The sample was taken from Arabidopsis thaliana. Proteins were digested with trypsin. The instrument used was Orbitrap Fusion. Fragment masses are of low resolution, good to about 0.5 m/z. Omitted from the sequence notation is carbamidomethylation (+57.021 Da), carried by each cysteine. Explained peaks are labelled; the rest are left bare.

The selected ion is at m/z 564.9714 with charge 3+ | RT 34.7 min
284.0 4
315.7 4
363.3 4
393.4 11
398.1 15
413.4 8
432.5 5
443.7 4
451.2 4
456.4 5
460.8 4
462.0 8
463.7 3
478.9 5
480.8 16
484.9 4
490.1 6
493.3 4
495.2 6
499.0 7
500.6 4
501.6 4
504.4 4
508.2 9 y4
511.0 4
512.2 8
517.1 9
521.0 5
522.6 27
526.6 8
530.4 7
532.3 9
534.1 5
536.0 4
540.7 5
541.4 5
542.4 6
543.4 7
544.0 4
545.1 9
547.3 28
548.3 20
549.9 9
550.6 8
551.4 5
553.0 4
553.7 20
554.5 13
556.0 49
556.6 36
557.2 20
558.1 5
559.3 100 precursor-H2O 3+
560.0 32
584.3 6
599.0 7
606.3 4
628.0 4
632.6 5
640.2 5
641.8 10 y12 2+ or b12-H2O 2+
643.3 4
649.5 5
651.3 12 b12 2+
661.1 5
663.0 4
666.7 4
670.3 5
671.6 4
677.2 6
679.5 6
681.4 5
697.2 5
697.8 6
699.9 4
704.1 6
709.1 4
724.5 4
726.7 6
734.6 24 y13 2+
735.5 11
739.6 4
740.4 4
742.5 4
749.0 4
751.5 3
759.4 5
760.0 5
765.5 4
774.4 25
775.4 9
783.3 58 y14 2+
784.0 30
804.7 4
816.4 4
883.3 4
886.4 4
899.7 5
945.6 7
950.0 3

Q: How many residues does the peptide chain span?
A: 15 residues.

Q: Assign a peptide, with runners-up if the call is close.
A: KPWATISDSAKDFVK (confidence 95%)

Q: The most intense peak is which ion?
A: At m/z 559.3 the ion is precursor-H2O 3+, which denotes the whole peptide after loss of water.

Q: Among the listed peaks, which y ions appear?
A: y4, y13 and y14.

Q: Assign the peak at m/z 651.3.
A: m/z 651.3: b12 2+, the first 12 residues (KPWATISDSAKD), charge 2+.